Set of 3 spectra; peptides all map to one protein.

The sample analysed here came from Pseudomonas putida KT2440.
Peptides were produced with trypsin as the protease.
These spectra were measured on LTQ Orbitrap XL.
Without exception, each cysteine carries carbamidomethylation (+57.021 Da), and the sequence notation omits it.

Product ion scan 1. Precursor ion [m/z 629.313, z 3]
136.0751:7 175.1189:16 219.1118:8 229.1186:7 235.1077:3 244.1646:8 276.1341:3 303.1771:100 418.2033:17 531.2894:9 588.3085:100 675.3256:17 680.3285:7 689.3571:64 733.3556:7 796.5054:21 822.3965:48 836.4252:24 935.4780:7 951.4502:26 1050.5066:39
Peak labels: 175.1189 [y1 +R], 303.1771 [y2 +Q], 418.2033 [y3 +D], 531.2894 [y4 +L], 588.3085 [y5 +G], 689.3571 [y6 +T], 836.4252 [y7 +F], 951.4502 [y8 +D], 675.3256 [b6], 822.3965 [b7 +F], 935.4780 [b8 +L], 1050.5066 [b9 +D], 229.1186 [LD internal]
Top hit: KPMNFGFLDFTGLDQR [secure]

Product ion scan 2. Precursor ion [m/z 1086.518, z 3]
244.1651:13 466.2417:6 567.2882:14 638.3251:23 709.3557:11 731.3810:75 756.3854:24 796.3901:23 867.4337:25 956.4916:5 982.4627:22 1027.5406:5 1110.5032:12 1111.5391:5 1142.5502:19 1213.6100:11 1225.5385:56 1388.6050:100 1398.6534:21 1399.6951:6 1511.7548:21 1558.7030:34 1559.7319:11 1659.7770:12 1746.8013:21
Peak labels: 466.2417 [y3 +YQR], 567.2882 [y4 +T], 638.3251 [y5 +A], 709.3557 [y6 +A], 796.3901 [y7 +S], 867.4337 [y8 +A], 982.4627 [y9 +D], 1110.5032 [y10 +Q], 1225.5385 [y11 +D], 1388.6050 [y12 +Y], 1558.7030 [y14 +GI], 1659.7770 [y15 +T], 1746.8013 [y16 +S], 731.3810 [b6], 956.4916 [b8 +PQ], 1027.5406 [b9 +A], 1142.5502 [b10 +D], 1213.6100 [b11 +A], 1398.6534 [b13 +GQ], 1511.7548 [b14 +L], 756.3854 [b14^2]
Top hit: RLFGEQPQADAGQLSTGIYDQDASAATYQR [secure]

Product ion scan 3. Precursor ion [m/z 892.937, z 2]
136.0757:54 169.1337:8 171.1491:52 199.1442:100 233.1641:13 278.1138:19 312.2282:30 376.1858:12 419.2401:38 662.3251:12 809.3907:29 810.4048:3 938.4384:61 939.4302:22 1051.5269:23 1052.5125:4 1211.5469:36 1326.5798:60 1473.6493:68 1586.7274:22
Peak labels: 419.2401 [y3 +PFR], 662.3251 [y5 +NE], 809.3907 [y6 +F], 938.4384 [y7 +E], 1051.5269 [y8 +I], 1211.5469 [y9 +C], 1326.5798 [y10 +D], 1473.6493 [y11 +F], 1586.7274 [y12 +I], 199.1442 [b2 +VV], 312.2282 [b3 +I], 171.1491 [a2], 376.1858 [IFD internal]
Top hit: VVIFDCIEFNEPFR [secure]

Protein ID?
Aminoglycoside phosphotransferase domain-containing protein (PP_4684, Q88DY4).

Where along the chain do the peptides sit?
KPMNFGFLDFTGLDQR (44-59), VVIFDCIEFNEPFR (228-241), RLFGEQPQADAGQLSTGIYDQDASAATYQR (373-402).

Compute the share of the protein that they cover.
A total of 60 of 520 residues (12%).